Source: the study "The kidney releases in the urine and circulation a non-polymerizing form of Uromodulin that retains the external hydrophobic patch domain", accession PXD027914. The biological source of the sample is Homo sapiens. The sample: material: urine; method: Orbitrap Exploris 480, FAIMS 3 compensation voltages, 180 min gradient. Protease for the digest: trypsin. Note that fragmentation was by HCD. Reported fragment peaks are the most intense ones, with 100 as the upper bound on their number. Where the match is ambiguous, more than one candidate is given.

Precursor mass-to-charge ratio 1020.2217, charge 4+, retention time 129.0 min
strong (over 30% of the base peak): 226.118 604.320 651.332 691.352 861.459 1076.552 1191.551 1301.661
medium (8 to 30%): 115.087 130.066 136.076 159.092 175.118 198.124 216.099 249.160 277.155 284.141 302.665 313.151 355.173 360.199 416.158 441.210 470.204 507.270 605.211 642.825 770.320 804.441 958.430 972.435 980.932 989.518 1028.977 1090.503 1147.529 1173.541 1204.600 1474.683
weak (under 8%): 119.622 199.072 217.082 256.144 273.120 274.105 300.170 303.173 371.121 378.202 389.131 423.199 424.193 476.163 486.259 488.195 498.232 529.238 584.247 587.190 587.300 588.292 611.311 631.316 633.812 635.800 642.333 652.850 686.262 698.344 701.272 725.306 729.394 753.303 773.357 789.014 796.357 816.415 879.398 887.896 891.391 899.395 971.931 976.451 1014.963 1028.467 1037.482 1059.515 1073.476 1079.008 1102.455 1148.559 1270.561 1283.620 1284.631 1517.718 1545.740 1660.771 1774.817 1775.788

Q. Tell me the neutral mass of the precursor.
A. 4076.858 Da, where the mass equals 4 times (m/z − 1.00728).

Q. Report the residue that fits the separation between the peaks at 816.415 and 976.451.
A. Taking the difference yields 160.036, in agreement with cysteine (C) with carbamidomethylation, residue mass 160.031.

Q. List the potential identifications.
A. YLTLTHSC[Carbamidomethyl]NTPWADNWLVDTGDSEPQSQGLSPFGQR
Assignment confidence: 0.99

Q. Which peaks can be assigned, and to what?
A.
m/z 861.46: y8
m/z 604.32: y5
m/z 691.35: y6
m/z 1301.66: y12
m/z 651.33: y12 2+
m/z 1076.55: y10
m/z 1191.55: b10
m/z 226.12: internal PQ
m/z 980.93: b16 2+
m/z 159.09: imm W
m/z 989.52: y9
m/z 360.20: y3
m/z 804.44: y7
m/z 1173.54: b10-H2O
m/z 972.44: b16-NH3 2+
m/z 136.08: imm Y
m/z 249.16: a2
m/z 175.12: y1
m/z 313.15: internal NTP
m/z 1090.50: b9
m/z 470.20: internal PWAD
m/z 642.83: y12-NH3 2+
m/z 284.14: internal PW
m/z 441.21: internal PQSQ
m/z 302.67: y5 2+
m/z 1204.60: y11
m/z 507.27: y4
m/z 1474.68: b12
m/z 277.16: b2
m/z 416.16: internal DNW
m/z 198.12: internal PQ-CO
m/z 1028.98: b17-NH3 2+
m/z 216.10: internal NT
m/z 958.43: b8-H2O
m/z 217.08: internal DT
m/z 389.13: internal DTGD
m/z 773.36: b13 2+
m/z 1284.63: y12-NH3
m/z 486.26: y9-H2O 2+
m/z 642.33: y12-H2O 2+
m/z 378.20: b3
m/z 498.23: internal PQSQG
m/z 1059.52: y20 2+
m/z 1660.77: b14
m/z 971.93: b16-H2O 2+
m/z 584.25: internal PWADN
m/z 729.39: b6
m/z 879.40: b15-NH3 2+
m/z 887.90: b15 2+
m/z 199.07: internal DT-H2O
m/z 587.30: y5-NH3
m/z 303.17: y2
m/z 816.42: b7
m/z 273.12: internal SQG
m/z 1774.82: b15
m/z 274.11: internal DTG
m/z 256.14: internal PW-CO
m/z 611.31: internal PQSQGL
m/z 1037.48: b17 2+
m/z 1028.47: b17-H2O 2+
m/z 529.24: internal DNWL
m/z 300.17: internal WL
m/z 635.80: b11-H2O 2+
m/z 1517.72: y14
m/z 1545.74: b13
m/z 976.45: b8
m/z 1073.48: b9-NH3

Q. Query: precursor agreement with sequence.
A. m/z (calc) = 1020.2223; error = -0.5 ppm.

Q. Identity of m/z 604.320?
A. The ion y5 accounts for m/z 604.320: the last 5 residues (PFGQR), charge 1+.